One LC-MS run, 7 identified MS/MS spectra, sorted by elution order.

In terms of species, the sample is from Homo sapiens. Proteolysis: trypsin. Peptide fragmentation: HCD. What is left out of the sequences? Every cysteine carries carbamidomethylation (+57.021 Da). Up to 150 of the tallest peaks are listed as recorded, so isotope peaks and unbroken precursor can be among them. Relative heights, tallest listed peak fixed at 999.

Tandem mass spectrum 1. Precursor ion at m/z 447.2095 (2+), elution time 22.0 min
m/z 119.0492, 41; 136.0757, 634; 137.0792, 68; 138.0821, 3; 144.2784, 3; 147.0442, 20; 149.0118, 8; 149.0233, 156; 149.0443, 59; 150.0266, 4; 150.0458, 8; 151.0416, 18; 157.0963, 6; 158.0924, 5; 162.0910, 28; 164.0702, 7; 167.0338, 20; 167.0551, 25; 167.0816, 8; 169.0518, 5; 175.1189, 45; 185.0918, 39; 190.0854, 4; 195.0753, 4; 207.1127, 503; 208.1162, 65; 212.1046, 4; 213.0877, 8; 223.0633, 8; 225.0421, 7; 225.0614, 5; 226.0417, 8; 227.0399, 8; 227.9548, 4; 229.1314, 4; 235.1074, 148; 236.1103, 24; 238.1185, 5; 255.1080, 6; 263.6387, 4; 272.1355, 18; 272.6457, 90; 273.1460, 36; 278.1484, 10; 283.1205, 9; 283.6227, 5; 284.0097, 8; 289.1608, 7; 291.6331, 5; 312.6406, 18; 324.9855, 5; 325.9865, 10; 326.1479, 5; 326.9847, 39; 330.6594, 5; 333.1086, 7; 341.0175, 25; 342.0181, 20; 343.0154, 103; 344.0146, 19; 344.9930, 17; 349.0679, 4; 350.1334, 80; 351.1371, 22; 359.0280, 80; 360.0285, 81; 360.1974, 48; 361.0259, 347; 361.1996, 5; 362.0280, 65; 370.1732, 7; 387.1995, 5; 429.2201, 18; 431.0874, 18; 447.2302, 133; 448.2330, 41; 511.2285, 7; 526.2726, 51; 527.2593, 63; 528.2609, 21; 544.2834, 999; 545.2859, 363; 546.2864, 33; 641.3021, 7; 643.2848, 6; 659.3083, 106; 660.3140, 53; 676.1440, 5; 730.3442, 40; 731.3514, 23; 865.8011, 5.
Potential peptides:
#1 YADPSANR, very high, 99%
Modifications: none
Theoretical neutral mass: 892.4039 Da
Precursor neutral mass: 892.404 Da
Annotation: 175.1189 y(1); 289.1608 y(2); 360.1974 y(3); 544.2834 y(5); 272.6457 y(5)²⁺; 659.3083 y(6); 730.3442 y(7); 235.1074 b(2); 350.1334 b(3); 158.0924 y(1)-NH3; 272.1355 y(2)-NH3; 429.2201 y(4)-H2O; 526.2726 y(5)-H2O; 527.2593 y(5)-NH3; 263.6387 y(5)-H2O²⁺; 641.3021 y(6)-H2O; 207.1127 a(2); 157.0963 internal PS-CO; 167.0816 internal PS-H2O; 185.0918 internal PS; 213.0877 internal DP; 370.1732 internal PSAN; 136.0757 imm(Y); 137.0792 imm(Y) 13C; 138.0821 imm(Y) 13C2; 208.1162 a(2) 13C; 236.1103 b(2) 13C; 273.1460 y(5)²⁺ 13C; 351.1371 b(3) 13C; 361.1996 y(3) 13C; 528.2609 y(5)-NH3 13C; 545.2859 y(5) 13C; 546.2864 y(5) 13C2; 660.3140 y(6) 13C; 731.3514 y(7) 13C

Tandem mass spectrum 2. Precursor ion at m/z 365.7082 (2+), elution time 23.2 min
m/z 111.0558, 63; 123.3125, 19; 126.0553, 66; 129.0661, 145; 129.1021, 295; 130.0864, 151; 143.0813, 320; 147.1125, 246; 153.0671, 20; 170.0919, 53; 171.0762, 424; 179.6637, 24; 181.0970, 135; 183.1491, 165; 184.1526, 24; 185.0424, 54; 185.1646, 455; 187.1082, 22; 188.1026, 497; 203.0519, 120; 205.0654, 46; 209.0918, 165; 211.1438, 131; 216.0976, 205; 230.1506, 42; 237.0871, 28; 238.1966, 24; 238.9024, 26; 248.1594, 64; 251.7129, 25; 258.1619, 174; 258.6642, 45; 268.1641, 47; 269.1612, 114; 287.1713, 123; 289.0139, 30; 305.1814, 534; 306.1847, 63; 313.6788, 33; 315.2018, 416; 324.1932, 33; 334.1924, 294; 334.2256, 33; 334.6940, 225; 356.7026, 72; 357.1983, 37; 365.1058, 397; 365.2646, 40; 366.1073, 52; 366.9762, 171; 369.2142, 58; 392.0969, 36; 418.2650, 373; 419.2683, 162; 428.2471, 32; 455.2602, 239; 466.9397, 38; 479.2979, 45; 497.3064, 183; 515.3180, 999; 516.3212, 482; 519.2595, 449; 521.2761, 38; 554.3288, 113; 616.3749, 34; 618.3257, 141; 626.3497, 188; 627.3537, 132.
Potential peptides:
#1 NTPLGTK, very high, 99%
Modifications: none
Theoretical neutral mass: 729.4021 Da
Precursor neutral mass: 729.402 Da
Annotation: 147.1125 y(1); 248.1594 y(2); 305.1814 y(3); 418.2650 y(4); 515.3180 y(5); 258.1619 y(5)²⁺; 216.0976 b(2); 129.1021 y(1)-H2O; 130.0864 y(1)-NH3; 230.1506 y(2)-H2O; 287.1713 y(3)-H2O; 497.3064 y(5)-H2O; 188.1026 a(2); 356.7026 precursor-H2O²⁺; 357.1983 precursor-NH3²⁺; 183.1491 internal PL-CO; 211.1438 internal PL; 268.1641 internal PLG; 369.2142 internal TPLG; 184.1526 internal PL-CO 13C; 258.6642 y(5)²⁺ 13C; 306.1847 y(3) 13C; 419.2683 y(4) 13C; 516.3212 y(5) 13C

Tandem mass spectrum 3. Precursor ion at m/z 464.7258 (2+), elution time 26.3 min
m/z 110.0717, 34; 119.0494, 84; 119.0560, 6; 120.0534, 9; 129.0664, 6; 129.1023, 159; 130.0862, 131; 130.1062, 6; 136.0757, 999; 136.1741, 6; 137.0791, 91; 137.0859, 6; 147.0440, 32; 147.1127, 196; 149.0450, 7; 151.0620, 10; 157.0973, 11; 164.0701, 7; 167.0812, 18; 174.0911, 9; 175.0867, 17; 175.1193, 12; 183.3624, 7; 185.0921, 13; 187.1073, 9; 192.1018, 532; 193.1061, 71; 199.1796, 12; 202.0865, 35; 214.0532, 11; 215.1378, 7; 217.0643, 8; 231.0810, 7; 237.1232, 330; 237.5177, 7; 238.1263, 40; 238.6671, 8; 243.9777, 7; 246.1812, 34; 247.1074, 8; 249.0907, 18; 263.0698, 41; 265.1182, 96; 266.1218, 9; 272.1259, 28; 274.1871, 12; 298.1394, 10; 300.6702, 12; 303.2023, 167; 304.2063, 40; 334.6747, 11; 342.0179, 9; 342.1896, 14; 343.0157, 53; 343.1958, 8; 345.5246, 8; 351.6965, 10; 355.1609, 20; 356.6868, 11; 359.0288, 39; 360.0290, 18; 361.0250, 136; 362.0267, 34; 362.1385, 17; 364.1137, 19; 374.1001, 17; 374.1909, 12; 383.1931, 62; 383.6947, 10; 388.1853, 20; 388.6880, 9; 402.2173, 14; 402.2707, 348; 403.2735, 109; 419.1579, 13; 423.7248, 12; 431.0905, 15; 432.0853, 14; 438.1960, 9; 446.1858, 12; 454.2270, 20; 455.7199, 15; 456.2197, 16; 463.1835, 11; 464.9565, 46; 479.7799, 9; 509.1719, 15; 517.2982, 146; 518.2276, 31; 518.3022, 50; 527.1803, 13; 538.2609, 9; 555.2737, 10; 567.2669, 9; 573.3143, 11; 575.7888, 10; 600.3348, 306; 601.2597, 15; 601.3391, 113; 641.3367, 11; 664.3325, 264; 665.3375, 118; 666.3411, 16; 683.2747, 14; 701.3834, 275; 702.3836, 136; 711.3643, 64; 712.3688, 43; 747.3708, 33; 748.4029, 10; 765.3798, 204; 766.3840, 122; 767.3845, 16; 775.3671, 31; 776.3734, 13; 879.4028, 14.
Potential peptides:
#1 YTM(+15.99)DVGVK, very high, 99%
Modifications: oxidation on M3
Theoretical neutral mass: 927.4372 Da
Precursor neutral mass: 927.437 Da
Annotation: 147.1127 y(1); 246.1812 y(2); 303.2023 y(3); 402.2707 y(4); 517.2982 y(5); 664.3325 y(6); 765.3798 y(7); 383.1931 y(7)²⁺; 265.1182 b(2); 527.1803 b(4); 683.2747 b(6); 129.1023 y(1)-H2O; 130.0862 y(1)-NH3; 600.3348 y(6)-CH4SO; 701.3834 y(7)-CH4SO; 747.3708 y(7)-H2O; 374.1909 y(7)-H2O²⁺; 247.1074 b(2)-H2O; 463.1835 b(4)-CH4SO; 509.1719 b(4)-H2O; 237.1232 a(2); 455.7199 precursor-H2O²⁺; 157.0973 internal VG; 231.0810 internal TM(+15.99)-H2O; 249.0907 internal TM(+15.99); 263.0698 internal M(+15.99)D; 272.1259 internal DVG; 362.1385 internal M(+15.99)DV; 419.1579 internal M(+15.99)DVG; 136.0757 imm(Y); 130.1062 y(1)-H2O 13C; 137.0791 imm(Y) 13C; 238.1263 a(2) 13C; 266.1218 b(2) 13C; 304.2063 y(3) 13C; 383.6947 y(7)²⁺ 13C; 403.2735 y(4) 13C; 456.2197 precursor-H2O²⁺ 13C; 518.3022 y(5) 13C; 601.3391 y(6)-CH4SO 13C; 665.3375 y(6) 13C; 666.3411 y(6) 13C2; 702.3836 y(7)-CH4SO 13C; 766.3840 y(7) 13C; 767.3845 y(7) 13C2

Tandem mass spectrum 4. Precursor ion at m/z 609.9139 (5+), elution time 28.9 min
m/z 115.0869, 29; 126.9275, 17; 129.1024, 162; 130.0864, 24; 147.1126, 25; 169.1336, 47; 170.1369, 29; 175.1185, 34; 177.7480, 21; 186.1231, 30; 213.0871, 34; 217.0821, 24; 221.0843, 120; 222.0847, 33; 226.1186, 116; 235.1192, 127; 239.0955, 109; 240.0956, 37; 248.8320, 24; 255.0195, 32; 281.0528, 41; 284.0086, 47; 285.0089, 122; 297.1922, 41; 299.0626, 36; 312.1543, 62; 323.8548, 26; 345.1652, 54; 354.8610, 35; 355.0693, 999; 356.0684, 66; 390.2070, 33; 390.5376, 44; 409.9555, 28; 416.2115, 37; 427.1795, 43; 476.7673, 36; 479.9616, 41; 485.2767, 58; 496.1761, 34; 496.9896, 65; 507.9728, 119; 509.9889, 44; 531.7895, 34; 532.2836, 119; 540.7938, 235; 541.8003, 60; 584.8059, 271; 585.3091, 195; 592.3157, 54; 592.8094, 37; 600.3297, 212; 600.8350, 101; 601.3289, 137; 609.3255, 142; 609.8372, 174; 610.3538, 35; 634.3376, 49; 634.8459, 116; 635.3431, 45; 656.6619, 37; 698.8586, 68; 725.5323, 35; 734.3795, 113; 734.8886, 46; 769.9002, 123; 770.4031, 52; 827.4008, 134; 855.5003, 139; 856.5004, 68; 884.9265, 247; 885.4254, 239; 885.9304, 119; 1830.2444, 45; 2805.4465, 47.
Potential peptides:
#1 KGKPNIGQEQPVDDAAEVPQREPEKER selected as M+1, high, 90%
Modifications: none
Theoretical neutral mass: 3043.5323 Da
Precursor neutral mass: 3044.533 Da (M+1 peak)
Annotation: 175.1185 y(1); 584.8059 y(9)²⁺; 390.2070 y(9)³⁺; 634.3376 y(10)²⁺; 698.8586 y(11)²⁺; 734.3795 y(12)²⁺; 769.9002 y(13)²⁺; 827.4008 y(14)²⁺; 884.9265 y(15)²⁺; 186.1231 b(2); 476.7673 b(9)²⁺; 540.7938 b(10)²⁺; 297.1922 b(3)-NH3; 531.7895 b(10)-H2O²⁺; 532.2836 b(10)-NH3²⁺; 312.1543 internal PVD; 427.1795 internal PVDD; 390.5376 y(9)³⁺ 13C; 585.3091 y(9)²⁺ 13C; 770.4031 y(13)²⁺ 13C; 885.4254 y(15)²⁺ 13C; 885.9304 y(15)²⁺ 13C2

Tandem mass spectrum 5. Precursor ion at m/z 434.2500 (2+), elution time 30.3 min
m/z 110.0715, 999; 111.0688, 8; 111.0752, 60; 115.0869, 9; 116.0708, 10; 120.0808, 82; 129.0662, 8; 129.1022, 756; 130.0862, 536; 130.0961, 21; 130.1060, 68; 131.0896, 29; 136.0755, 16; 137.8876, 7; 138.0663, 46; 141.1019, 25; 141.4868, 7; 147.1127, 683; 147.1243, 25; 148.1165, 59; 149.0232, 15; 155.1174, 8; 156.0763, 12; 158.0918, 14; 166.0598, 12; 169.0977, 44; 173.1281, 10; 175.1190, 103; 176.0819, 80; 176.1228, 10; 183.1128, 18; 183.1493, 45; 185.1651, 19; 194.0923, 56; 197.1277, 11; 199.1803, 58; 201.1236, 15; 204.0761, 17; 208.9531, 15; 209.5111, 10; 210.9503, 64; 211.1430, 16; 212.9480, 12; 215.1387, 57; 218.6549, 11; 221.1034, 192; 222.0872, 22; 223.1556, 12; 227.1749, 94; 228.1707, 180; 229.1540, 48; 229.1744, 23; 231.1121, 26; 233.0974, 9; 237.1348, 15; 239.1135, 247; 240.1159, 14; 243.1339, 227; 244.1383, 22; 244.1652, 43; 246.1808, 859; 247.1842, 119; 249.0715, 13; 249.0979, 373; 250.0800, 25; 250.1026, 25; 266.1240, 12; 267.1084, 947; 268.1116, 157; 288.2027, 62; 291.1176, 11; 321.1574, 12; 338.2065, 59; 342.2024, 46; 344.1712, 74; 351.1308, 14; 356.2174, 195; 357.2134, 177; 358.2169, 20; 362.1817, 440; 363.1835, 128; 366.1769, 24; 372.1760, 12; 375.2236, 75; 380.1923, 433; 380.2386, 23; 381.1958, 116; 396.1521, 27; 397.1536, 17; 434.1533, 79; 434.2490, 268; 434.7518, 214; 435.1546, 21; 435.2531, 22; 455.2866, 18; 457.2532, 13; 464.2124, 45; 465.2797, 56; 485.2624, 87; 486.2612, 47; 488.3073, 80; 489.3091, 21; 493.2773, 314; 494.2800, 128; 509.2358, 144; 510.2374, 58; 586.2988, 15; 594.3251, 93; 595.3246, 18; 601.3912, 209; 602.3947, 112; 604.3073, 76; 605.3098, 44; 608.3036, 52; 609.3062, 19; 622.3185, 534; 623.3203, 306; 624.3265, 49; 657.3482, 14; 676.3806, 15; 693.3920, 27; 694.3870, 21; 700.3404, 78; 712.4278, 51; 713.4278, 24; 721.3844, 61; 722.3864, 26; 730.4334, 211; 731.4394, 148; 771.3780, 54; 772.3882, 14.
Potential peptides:
#1 HEILEVK, very high, 99%
Modifications: none
Theoretical neutral mass: 866.4862 Da
Precursor neutral mass: 866.485 Da
Annotation: 147.1127 y(1); 246.1808 y(2); 375.2236 y(3); 488.3073 y(4); 601.3912 y(5); 730.4334 y(6); 267.1084 b(2); 380.1923 b(3); 493.2773 b(4); 622.3185 b(5); 721.3844 b(6); 129.1022 y(1)-H2O; 130.0862 y(1)-NH3; 228.1707 y(2)-H2O; 229.1540 y(2)-NH3; 357.2134 y(3)-H2O; 712.4278 y(6)-H2O; 249.0979 b(2)-H2O; 362.1817 b(3)-H2O; 604.3073 b(5)-H2O; 239.1135 a(2); 465.2797 a(4); 594.3251 a(5); 693.3920 a(6); 434.2490 precursor²⁺; 199.1803 internal IL-CO; 215.1387 internal EI-CO; 227.1749 internal IL; 243.1339 internal EI; 338.2065 internal EIL-H2O; 342.2024 internal LEV; 356.2174 internal EIL; 455.2866 internal ILEV; 485.2624 internal EILE; 110.0715 imm(H); 111.0752 imm(H) 13C; 130.1060 y(1)-H2O 13C; 131.0896 y(1)-NH3 13C; 148.1165 y(1) 13C; 229.1744 y(2)-H2O 13C; 240.1159 a(2) 13C; 244.1383 internal EI 13C; 247.1842 y(2) 13C; 250.1026 b(2)-H2O 13C; 268.1116 b(2) 13C; 358.2169 y(3)-H2O 13C; 363.1835 b(3)-H2O 13C; 381.1958 b(3) 13C; 434.7518 precursor²⁺ 13C; 435.2531 precursor²⁺ 13C2; 486.2612 internal EILE 13C; 489.3091 y(4) 13C; 494.2800 b(4) 13C; 595.3246 a(5) 13C; 602.3947 y(5) 13C; 605.3098 b(5)-H2O 13C; 623.3203 b(5) 13C; 624.3265 b(5) 13C2; 713.4278 y(6)-H2O 13C; 722.3864 b(6) 13C; 731.4394 y(6) 13C

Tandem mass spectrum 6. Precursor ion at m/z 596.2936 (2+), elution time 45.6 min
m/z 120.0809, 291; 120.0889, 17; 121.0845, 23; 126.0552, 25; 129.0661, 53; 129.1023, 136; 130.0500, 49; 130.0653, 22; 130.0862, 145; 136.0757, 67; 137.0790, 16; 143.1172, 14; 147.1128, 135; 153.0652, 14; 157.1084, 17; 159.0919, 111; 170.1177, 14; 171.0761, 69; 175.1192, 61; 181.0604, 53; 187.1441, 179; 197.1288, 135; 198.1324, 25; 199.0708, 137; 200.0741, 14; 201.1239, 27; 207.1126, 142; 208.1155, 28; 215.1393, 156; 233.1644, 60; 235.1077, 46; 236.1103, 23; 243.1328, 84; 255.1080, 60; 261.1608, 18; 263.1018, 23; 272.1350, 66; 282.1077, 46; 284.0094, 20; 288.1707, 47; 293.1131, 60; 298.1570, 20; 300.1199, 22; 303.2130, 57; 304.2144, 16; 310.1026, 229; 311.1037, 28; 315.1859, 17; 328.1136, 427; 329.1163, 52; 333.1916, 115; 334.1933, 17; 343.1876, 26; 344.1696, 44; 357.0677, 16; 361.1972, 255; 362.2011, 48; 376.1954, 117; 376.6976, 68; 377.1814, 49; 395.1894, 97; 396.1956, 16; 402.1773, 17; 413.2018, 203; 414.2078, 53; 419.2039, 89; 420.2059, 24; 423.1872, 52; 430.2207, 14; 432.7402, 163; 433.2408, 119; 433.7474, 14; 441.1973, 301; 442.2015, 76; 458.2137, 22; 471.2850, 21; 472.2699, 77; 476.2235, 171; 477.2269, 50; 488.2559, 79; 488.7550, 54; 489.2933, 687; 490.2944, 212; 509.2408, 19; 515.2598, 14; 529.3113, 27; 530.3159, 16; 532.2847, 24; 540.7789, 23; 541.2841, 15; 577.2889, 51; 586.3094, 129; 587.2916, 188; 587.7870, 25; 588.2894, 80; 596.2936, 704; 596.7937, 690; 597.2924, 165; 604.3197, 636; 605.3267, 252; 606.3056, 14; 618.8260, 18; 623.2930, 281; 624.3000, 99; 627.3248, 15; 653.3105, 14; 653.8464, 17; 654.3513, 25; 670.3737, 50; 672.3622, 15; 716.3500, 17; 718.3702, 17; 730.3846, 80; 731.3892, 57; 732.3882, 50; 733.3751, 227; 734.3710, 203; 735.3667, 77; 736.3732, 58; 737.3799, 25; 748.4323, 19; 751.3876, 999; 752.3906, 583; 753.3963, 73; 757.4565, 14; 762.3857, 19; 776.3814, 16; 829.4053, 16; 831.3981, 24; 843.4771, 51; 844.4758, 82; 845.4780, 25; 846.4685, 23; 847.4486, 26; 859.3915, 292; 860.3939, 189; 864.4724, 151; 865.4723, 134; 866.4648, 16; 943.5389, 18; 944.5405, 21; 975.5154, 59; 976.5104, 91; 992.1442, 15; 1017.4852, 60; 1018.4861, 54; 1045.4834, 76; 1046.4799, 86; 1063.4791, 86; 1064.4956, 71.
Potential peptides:
#1 (-17.03)-QSELFDRWK, very high, 99%
Modifications: cyclisation to pyroglutamate on the N-terminus
Theoretical neutral mass: 1190.5720 Da
Precursor neutral mass: 1190.573 Da
Annotation: 147.1128 y(1); 333.1916 y(2); 489.2933 y(3); 604.3197 y(4); 751.3876 y(5); 376.1954 y(5)²⁺; 864.4724 y(6); 432.7402 y(6)²⁺; 540.7789 y(8)²⁺; 199.0708 b(2); 328.1136 b(3); 441.1973 b(4); 859.3915 b(7); 129.1023 y(1)-H2O; 130.0862 y(1)-NH3; 471.2850 y(3)-H2O; 472.2699 y(3)-NH3; 586.3094 y(4)-H2O; 733.3751 y(5)-H2O; 846.4685 y(6)-H2O; 847.4486 y(6)-NH3; 488.2559 y(7)-H2O²⁺; 181.0604 b(2)-H2O; 310.1026 b(3)-H2O; 423.1872 b(4)-H2O; 171.0761 a(2); 300.1199 a(3); 413.2018 a(4); 831.3981 a(7); 587.2916 precursor-H2O²⁺; 596.2936 precursor²⁺; 215.1393 internal EL-CO; 233.1644 internal LF-CO; 235.1077 internal FD-CO; 243.1328 internal EL; 261.1608 internal LF; 263.1018 internal FD; 272.1350 internal DR; 343.1876 internal RW; 419.2039 internal FDR; 458.2137 internal DRW; 532.2847 internal LFDR; 120.0809 imm(F); 159.0919 imm(W); 121.0845 imm(F) 13C; 200.0741 b(2) 13C; 311.1037 b(3)-H2O 13C; 329.1163 b(3) 13C; 334.1933 y(2) 13C; 376.6976 y(5)²⁺ 13C; 414.2078 a(4) 13C; 420.2059 internal FDR 13C; 433.2408 y(6)²⁺ 13C; 442.2015 b(4) 13C; 488.7550 y(7)-H2O²⁺ 13C; 490.2944 y(3) 13C; 541.2841 y(8)²⁺ 13C; 596.7937 precursor²⁺ 13C; 597.2924 precursor²⁺ 13C2; 605.3267 y(4) 13C; 752.3906 y(5) 13C; 753.3963 y(5) 13C2; 860.3939 b(7) 13C; 865.4723 y(6) 13C

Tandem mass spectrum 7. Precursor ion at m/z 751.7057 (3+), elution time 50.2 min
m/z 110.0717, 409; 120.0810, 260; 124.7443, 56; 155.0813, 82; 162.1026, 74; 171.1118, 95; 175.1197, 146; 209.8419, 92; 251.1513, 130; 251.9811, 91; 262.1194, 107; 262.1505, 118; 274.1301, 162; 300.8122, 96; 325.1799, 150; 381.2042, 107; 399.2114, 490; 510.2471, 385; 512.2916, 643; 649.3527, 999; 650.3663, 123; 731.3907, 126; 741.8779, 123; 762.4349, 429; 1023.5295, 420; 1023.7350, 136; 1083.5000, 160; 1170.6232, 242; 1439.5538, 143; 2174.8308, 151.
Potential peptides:
#1 PGFHAM(+15.99)PSEIFNFLHLHSR, very high, 99%
Modifications: oxidation on M6
Theoretical neutral mass: 2252.0949 Da
Precursor neutral mass: 2252.095 Da
Annotation: 175.1197 y(1); 262.1505 y(2); 399.2114 y(3); 512.2916 y(4); 649.3527 y(5); 325.1799 y(5)²⁺; 762.4349 y(6); 1023.5295 y(8); 1170.6232 y(9); 155.0813 b(2); 510.2471 b(5); 1083.5000 b(10); 381.2042 y(3)-H2O; 741.8779 y(12)-NH3²⁺; 251.1513 internal LH; 262.1194 internal FN; 110.0717 imm(H); 120.0810 imm(F)